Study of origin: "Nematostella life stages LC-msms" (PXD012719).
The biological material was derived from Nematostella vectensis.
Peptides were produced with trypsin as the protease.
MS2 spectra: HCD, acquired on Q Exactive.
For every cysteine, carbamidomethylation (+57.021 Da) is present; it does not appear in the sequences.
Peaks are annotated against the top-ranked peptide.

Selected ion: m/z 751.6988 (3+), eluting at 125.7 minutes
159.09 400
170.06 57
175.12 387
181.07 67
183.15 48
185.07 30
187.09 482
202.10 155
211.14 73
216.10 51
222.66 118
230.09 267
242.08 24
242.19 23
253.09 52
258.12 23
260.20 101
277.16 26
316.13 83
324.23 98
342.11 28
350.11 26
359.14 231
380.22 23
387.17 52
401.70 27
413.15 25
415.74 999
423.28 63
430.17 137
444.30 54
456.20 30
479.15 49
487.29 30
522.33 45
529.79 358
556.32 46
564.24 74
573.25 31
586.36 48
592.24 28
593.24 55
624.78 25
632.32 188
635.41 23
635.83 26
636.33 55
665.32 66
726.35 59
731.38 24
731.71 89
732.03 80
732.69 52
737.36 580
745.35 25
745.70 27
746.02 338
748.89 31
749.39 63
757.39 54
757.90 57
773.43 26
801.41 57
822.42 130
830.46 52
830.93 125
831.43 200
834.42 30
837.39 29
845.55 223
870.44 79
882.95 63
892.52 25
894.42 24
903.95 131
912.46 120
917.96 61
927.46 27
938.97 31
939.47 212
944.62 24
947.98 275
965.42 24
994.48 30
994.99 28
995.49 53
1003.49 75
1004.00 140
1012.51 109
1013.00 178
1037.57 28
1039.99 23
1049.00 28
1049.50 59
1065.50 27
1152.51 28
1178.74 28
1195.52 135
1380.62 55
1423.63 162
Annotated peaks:
175.12 → y(1)
444.30 → y(3)
222.66 → y(3)^2
380.22 → y(5)^2
830.46 → y(6)
415.74 → y(6)^2
529.79 → y(8)^2
635.83 → y(10)^2
757.39 → y(12)^2
830.93 → y(13)^2
912.46 → y(14)^2
947.98 → y(15)^2
632.32 → y(15)^3
1012.51 → y(16)^2
230.09 → b(1)
359.14 → b(2)
430.17 → b(3)
593.24 → b(4)
1195.52 → b(9)
1423.63 → b(11)
1039.99 → b(16)^2
556.32 → y(4)-NH3
748.89 → y(12)-NH3^2
822.42 → y(13)-NH3^2
903.95 → y(14)-NH3^2
938.97 → y(15)-H2O^2
939.47 → y(15)-NH3^2
1003.49 → y(16)-H2O^2
1004.00 → y(16)-NH3^2
965.42 → b(7)-H2O
202.10 → a(1)
745.70 → parent-H2O^3
746.02 → parent-NH3^3
258.12 → int. AW
316.13 → int. WE
387.17 → int. AWE
159.09 → immonium W
757.90 → y(12)^2 13C
831.43 → y(13)^2 13C
ID: (carb)-WEAYFSRPDIDAWELRR
Confidence: probable, 90%
Could also be: none
Molecular formula: C103H145N29O29; Error: -0.8 ppm; Cleavages seen: 11 of 16; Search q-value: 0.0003; Source protein: Cytochrome c oxidase subunit 5A, mitochondrial (NEMVEDRAFT_v1g175253, A7SX99); Protein positions: 17-33; Protein's organism: Nematostella vectensis; Observed mass: 2252.075 Da; Residues whose order the peaks leave open: S6-R7, P8-D9, I10-D11, W13-E14, L15-R16